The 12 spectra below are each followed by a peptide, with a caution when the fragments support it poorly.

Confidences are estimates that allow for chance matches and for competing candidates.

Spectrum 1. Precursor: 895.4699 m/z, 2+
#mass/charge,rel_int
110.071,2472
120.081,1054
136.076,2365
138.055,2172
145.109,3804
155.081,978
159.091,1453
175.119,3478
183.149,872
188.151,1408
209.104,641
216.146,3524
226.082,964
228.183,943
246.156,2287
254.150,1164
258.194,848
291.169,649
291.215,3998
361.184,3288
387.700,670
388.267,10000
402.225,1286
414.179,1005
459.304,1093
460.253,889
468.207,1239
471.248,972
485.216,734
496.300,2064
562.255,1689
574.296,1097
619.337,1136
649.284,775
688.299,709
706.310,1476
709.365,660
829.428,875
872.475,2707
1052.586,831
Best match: [iTRAQ4plex]-AWC[Carbamidomethyl]SGPIPGVC[Carbamidomethyl]APK[iTRAQ4plex] at M+2, probability 0.99
Modified residues: an iTRAQ 4-plex tag on the N-terminus, carbamidomethylation on C3, carbamidomethylation on C11 and an iTRAQ 4-plex tag on K14
Bond coverage: 10 of 13
Protein match: Expressed sequence BB014433 (BB014433, Q8C5R5)
Organism: Mus musculus
Fragment ions: 145.11 (cleaved tag), 155.08 (int. GP), 159.09 (immonium W), 188.15 (a1), 216.15 (b1), 254.15 (int. PGV), 291.22 (y1), 388.27 (y2), 402.23 (b2), 414.18 (int. PGVC[Carbamidomethyl]), 459.30 (y3), 485.22 (int. PGVC[Carbamidomethyl]A), 562.26 (b3), 619.34 (y4), 649.28 (b4), 688.30 (b5-H2O), 706.31 (b5), 872.48 (y7)

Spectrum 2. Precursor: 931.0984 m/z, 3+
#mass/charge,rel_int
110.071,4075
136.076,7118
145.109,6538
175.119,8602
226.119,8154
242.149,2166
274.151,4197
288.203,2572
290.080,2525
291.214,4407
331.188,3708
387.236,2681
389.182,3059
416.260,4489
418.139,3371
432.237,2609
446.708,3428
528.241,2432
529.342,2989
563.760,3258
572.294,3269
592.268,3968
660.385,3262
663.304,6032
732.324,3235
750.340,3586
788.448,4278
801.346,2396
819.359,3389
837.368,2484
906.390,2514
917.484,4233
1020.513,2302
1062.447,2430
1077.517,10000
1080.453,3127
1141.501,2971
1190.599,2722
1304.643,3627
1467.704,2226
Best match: [iTRAQ4plex]-WTC[Carbamidomethyl]ASSSSSPQYNIC[Carbamidomethyl]EQMIQIR at M+1, probability 0.98
Modified residues: an iTRAQ 4-plex tag on the N-terminus, carbamidomethylation on C3 and carbamidomethylation on C15
Bond coverage: 17 of 21
Protein match: Cytoplasmic FMR1-interacting protein 1 (Cyfip1, Q7TMB8)
Organism: Mus musculus
Fragment ions: 136.08 (immonium Y), 145.11 (cleaved tag), 175.12 (y1), 226.12 (int. PQ), 242.15 (int. IQ), 288.20 (y2), 290.08 (int. C[Carbamidomethyl]E), 331.19 (b1), 389.18 (int. PQY), 416.26 (y3), 418.14 (int. C[Carbamidomethyl]EQ), 432.24 (b2), 529.34 (y4), 592.27 (b3), 660.39 (y5), 663.30 (b4), 732.32 (b5-H2O), 750.34 (b5), 788.45 (y6), 819.36 (b6-H2O), 837.37 (b6), 906.39 (b7-H2O), 917.48 (y7), 1077.52 (y8), 1080.45 (b9-H2O), 1190.60 (y9), 1304.64 (y10), 1467.70 (y11)

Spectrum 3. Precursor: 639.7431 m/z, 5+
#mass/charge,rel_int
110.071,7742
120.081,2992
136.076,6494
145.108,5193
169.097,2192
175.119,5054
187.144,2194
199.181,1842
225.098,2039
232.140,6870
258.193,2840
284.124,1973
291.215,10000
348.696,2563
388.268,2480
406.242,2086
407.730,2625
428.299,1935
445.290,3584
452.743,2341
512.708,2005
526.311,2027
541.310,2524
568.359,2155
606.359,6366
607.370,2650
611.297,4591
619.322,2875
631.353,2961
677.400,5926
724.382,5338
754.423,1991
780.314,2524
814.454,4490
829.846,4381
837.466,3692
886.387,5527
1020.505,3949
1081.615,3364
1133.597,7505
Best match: LLSHC[Carbamidomethyl]LLVTLASHHPADFTPAVHASLDK[iTRAQ4plex], probability 0.90
Modified residues: carbamidomethylation on C5 and an iTRAQ 4-plex tag on K28
Bond coverage: 9 of 27
Fragment ions: 110.07 (immonium H), 120.08 (immonium F), 145.11 (cleaved tag), 169.10 (int. PA), 199.18 (a2), 225.10 (int. SH), 284.12 (int. PAD), 291.22 (y1), 406.24 (y2), 407.73 (y6++), 541.31 (y9++), 606.36 (y4), 611.30 (b5), 677.40 (y5), 724.38 (b6), 814.45 (y6), 837.47 (b7), 1081.62 (y9)

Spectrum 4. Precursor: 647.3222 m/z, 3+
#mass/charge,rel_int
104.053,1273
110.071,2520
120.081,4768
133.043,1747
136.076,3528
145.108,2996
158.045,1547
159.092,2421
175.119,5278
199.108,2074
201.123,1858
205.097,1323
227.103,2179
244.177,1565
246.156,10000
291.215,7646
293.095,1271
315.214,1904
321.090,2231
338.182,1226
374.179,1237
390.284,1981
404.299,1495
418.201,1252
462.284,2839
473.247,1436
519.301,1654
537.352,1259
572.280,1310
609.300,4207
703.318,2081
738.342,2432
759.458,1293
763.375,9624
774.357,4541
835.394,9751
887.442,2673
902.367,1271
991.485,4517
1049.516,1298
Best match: [iTRAQ4plex]-VAFGEDIDLPETFDAR at M+1, probability 0.99
Modified residues: an iTRAQ 4-plex tag on the N-terminus
Bond coverage: 11 of 15
Protein match: Cathepsin B (Ctsb, P10605)
Organism: Mus musculus
Fragment ions: 120.08 (immonium F), 145.11 (cleaved tag), 175.12 (y1), 199.11 (int. PE-CO), 205.10 (int. FG), 227.10 (int. PE), 244.18 (b1), 246.16 (y2), 315.21 (b2), 418.20 (y7++), 462.28 (b3), 519.30 (b4), 609.30 (y5), 738.34 (y6), 763.38 (b6), 835.39 (y7), 991.49 (b8)

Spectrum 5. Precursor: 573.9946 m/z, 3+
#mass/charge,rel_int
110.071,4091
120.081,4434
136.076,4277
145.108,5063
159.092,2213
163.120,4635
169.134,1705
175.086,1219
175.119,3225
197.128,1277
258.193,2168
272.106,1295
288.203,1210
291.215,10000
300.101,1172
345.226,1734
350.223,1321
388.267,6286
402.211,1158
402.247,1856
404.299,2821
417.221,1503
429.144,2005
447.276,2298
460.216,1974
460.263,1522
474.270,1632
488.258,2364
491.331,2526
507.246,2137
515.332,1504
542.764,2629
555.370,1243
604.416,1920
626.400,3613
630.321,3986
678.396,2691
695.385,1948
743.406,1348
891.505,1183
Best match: [iTRAQ4plex]-SIPLAMAPVFEQK[iTRAQ4plex] at M+1, probability 0.99
Modified residues: an iTRAQ 4-plex tag on the N-terminus and an iTRAQ 4-plex tag on K13
Bond coverage: 5 of 12
Protein match: Coatomer subunit gamma-2 (Copg2, Q9QXK3)
Organism: Mus musculus
Fragment ions: 120.08 (immonium F), 145.11 (cleaved tag), 291.22 (y1), 345.23 (b2), 402.25 (y2-NH3), 626.40 (b5), 695.39 (y4), 891.51 (y6)

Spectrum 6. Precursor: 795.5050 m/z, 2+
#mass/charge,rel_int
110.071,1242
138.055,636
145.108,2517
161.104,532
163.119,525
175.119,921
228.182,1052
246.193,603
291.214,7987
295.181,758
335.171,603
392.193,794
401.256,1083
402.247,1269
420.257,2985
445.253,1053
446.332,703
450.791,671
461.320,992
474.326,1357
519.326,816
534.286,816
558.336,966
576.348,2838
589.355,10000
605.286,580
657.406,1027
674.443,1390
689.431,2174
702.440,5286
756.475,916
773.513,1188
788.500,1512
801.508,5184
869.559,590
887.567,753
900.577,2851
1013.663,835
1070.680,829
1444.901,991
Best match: [iTRAQ4plex]-GK[iTRAQ4plex]DIVVLGVEK[iTRAQ4plex] at M+1, probability 0.99
Modified residues: an iTRAQ 4-plex tag on the N-terminus, an iTRAQ 4-plex tag on K2 and an iTRAQ 4-plex tag on K11
Bond coverage: 9 of 10
Protein match: Proteasome subunit alpha type-7 (Psma7, Q9Z2U0)
Organism: Mus musculus
Fragment ions: 145.11 (cleaved tag), 291.21 (y1), 401.26 (b5++), 402.25 (y2-H2O), 420.26 (y2), 446.33 (a2), 450.79 (b6++), 474.33 (b2), 519.33 (y3), 558.34 (y4-H2O), 576.35 (y4), 589.36 (b3), 674.44 (a4), 689.43 (y5), 702.44 (b4), 773.51 (a5), 788.50 (y6), 801.51 (b5), 869.56 (y7-H2O), 887.57 (y7), 900.58 (b6), 1013.66 (b7), 1070.68 (b8)

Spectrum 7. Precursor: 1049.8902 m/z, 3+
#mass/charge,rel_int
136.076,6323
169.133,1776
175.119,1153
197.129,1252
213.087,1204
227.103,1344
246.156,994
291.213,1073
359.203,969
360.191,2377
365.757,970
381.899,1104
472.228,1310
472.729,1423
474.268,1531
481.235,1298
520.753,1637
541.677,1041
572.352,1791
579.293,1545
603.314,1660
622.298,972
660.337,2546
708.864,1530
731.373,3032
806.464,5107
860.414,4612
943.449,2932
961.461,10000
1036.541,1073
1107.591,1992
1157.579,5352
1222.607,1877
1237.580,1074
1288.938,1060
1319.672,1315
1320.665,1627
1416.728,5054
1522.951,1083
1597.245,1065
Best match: [iTRAQ4plex]-TVEEGAETPVYLALLPPDATEPHGQLVR at M+1, probability 0.99
Modified residues: an iTRAQ 4-plex tag on the N-terminus
Bond coverage: 17 of 27
Protein match: Carbonyl reductase [NADPH] 3 (Cbr3, Q8K354)
Organism: Mus musculus
Fragment ions: 136.08 (immonium Y), 169.13 (int. PV-CO), 175.12 (y1), 197.13 (int. PV), 213.09 (int. PD), 227.10 (int. EP), 246.16 (b1), 360.19 (int. PVY), 474.27 (b3), 572.35 (y5), 603.31 (b4), 660.34 (b5), 708.86 (y13++), 731.37 (b6), 806.46 (y7), 860.41 (b7), 943.45 (b8-H2O), 961.46 (b8), 1036.54 (y9), 1107.59 (y10), 1157.58 (b10), 1222.61 (y11), 1319.67 (y12), 1320.67 (b11), 1416.73 (y13)

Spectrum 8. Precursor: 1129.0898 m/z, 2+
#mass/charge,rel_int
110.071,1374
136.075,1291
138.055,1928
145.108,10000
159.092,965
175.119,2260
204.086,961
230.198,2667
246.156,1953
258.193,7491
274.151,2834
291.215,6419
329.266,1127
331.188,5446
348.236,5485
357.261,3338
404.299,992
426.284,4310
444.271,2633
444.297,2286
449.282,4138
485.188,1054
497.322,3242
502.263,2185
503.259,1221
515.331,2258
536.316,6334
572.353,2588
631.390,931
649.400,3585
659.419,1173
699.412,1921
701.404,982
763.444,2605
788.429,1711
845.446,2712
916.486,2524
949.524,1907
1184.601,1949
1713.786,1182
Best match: [iTRAQ4plex]-LVSAGTDGAVYEWNLSTGK[iTRAQ4plex] at M+1, probability 0.99
Modified residues: an iTRAQ 4-plex tag on the N-terminus and an iTRAQ 4-plex tag on K19
Bond coverage: 15 of 18
Protein match: Cilia- and flagella-associated protein 57 (Cfap57, Q9D180)
Organism: Mus musculus
Fragment ions: 136.08 (immonium Y), 145.11 (cleaved tag), 159.09 (immonium W), 230.20 (a1), 258.19 (b1), 291.22 (y1), 329.27 (a2), 348.24 (y2), 357.26 (b2), 426.28 (b3-H2O), 444.30 (b3), 449.28 (y3), 497.32 (b4-H2O), 515.33 (b4), 536.32 (y4), 572.35 (b5), 631.39 (y5-H2O), 649.40 (y5), 763.44 (y6), 788.43 (b7), 845.45 (b8), 916.49 (b9), 949.52 (y7)

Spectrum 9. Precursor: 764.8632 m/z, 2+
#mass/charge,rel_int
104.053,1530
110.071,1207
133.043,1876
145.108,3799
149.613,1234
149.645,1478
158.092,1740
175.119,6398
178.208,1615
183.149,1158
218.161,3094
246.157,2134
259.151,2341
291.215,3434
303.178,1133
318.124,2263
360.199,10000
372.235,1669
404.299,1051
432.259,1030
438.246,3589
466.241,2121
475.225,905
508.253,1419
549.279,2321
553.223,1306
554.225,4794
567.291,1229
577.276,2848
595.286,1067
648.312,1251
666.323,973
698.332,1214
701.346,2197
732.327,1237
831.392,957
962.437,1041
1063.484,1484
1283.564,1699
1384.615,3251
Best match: [iTRAQ4plex]-TGYTMVQEN[Deamidated]GQR, probability 0.99
Modified residues: an iTRAQ 4-plex tag on the N-terminus and deamidation on N9
Bond coverage: 9 of 11
Protein match: RNA-binding protein 47 (Rbm47, Q91WT8)
Organism: Mus musculus
Fragment ions: 104.05 (immonium M), 145.11 (cleaved tag), 158.09 (y1-NH3), 175.12 (y1), 218.16 (a1), 246.16 (b1), 303.18 (b2), 360.20 (y3), 438.25 (a3), 466.24 (b3), 475.23 (y4), 549.28 (b4-H2O), 567.29 (b4), 698.33 (b5), 732.33 (y6), 831.39 (y7), 962.44 (y8), 1063.48 (y9), 1283.56 (y11)

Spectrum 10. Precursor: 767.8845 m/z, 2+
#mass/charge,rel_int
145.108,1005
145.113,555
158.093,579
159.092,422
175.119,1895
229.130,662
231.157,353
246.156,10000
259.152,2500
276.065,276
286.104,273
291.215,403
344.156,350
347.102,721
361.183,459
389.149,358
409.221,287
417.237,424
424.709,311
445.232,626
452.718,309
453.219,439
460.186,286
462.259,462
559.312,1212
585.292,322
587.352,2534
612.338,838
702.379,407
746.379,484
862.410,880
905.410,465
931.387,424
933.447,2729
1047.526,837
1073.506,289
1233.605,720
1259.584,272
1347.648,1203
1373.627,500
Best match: [iTRAQ4plex]-N[Deamidated]WRAC[Carbamidomethyl]DLLDAR, probability 0.70; alternatively [iTRAQ4plex]-NWRAC[Carbamidomethyl]DLLDAR at M+1, probability 0.20
Protein match: Aldo-keto reductase family 1 member B7 (Akr1b7, P21300)
Organism: Mus musculus
Fragment ions (top candidate): 145.11 (cleaved tag), 158.09 (y1-NH3), 159.09 (immonium W), 175.12 (y1), 229.13 (y2-NH3), 246.16 (y2), 276.07 (int. C[Carbamidomethyl]D), 344.16 (y3-NH3), 347.10 (int. AC[Carbamidomethyl]D), 361.18 (y3), 389.15 (int. C[Carbamidomethyl]DL), 460.19 (int. AC[Carbamidomethyl]DL), 585.29 (b3-NH3), 587.35 (y5), 702.38 (y6), 862.41 (y7), 931.39 (b6-NH3), 933.45 (y8)

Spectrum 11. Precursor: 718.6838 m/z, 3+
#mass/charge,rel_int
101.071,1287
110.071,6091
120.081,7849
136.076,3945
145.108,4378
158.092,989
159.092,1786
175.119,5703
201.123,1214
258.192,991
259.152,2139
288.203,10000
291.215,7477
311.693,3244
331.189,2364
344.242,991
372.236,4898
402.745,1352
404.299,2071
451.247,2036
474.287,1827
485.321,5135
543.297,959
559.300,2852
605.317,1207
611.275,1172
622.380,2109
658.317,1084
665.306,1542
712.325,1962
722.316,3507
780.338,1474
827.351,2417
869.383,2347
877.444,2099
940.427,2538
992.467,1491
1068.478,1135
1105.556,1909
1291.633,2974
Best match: [iTRAQ4plex]-NILHVTFGMTDDMIMDR at M+1, probability 0.90
Modified residues: an iTRAQ 4-plex tag on the N-terminus
Bond coverage: 7 of 16
Protein match: Calaxin (Clxn, Q9D3N2)
Organism: Mus musculus
Fragment ions: 110.07 (immonium H), 120.08 (immonium F), 145.11 (cleaved tag), 158.09 (y1-NH3), 175.12 (y1), 259.15 (b1), 311.69 (b4++), 344.24 (a2), 372.24 (b2), 402.75 (b6-H2O++), 485.32 (b3), 622.38 (b4), 665.31 (y5), 780.34 (y6)

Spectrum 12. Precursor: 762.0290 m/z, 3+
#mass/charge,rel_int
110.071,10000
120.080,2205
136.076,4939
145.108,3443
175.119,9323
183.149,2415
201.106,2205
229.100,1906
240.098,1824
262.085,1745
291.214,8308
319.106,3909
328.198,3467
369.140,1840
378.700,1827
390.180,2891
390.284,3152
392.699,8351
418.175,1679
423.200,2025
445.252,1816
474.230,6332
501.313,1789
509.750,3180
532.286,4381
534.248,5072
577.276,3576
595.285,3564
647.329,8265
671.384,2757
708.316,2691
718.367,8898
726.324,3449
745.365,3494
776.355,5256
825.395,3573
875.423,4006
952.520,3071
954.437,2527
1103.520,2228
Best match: [iTRAQ4plex]-YDATMVEINPMVEDSD[Dehydrated]GK[iTRAQ4plex], probability 0.80; alternatively [iTRAQ4plex]-YDATMVEINPMVEDS[Dehydrated]DGK[iTRAQ4plex], probability 0.05
Protein match: Succinate--CoA ligase [ADP-forming] subunit beta, mitochondrial (Sucla2, Q9Z2I9)
Organism: Mus musculus
Fragment ions (top candidate): 136.08 (immonium Y), 145.11 (cleaved tag), 291.21 (y1), 423.20 (b2), 445.25 (y3), 532.29 (y4), 577.28 (b4-H2O), 595.29 (b4), 708.32 (b5-H2O), 726.32 (b5), 776.36 (y6), 825.40 (b6), 875.42 (y7), 954.44 (b7), 1103.52 (y9)

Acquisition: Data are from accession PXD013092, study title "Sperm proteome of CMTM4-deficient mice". Species of origin: Mus musculus. Experimental condition: material: sperm; itraq mix: Cmtm4 knockout and wild type. The digestion used trypsin. MS instrument: Q Exactive.